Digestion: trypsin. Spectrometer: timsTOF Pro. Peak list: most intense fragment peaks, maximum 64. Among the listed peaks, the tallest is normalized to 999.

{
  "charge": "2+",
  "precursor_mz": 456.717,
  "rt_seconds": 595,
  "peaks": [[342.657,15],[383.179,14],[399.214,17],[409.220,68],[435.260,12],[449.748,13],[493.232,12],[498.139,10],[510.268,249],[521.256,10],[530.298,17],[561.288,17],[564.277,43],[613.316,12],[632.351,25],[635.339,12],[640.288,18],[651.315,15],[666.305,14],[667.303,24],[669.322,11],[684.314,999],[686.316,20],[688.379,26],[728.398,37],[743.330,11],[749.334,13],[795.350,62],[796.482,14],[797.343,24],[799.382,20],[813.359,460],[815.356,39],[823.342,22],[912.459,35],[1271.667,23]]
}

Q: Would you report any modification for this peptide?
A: Yes. Modification entry: propionamide on C3.

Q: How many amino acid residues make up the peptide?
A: 7 amino acid residues.

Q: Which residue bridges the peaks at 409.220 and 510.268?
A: The gap comes to 101.048. The residue that fits is threonine (T), residue mass 101.048.

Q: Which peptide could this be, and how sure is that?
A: VEC(pam)TFSR (confidence 0.90)

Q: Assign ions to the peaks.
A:
342.657 y5++
409.220 y3
510.268 y4
666.305 y5-H2O
684.314 y5
795.350 y6-H2O
813.359 y6

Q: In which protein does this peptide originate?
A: Chitin-binding type-4 domain-containing protein (L917_20801, W2JZS6), residues 610 to 616.

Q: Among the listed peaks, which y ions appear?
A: y3, y4, y5 and y6.

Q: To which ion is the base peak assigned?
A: mz=684.314; ion=y5; description=the last 5 residues (CTFSR), charge 1+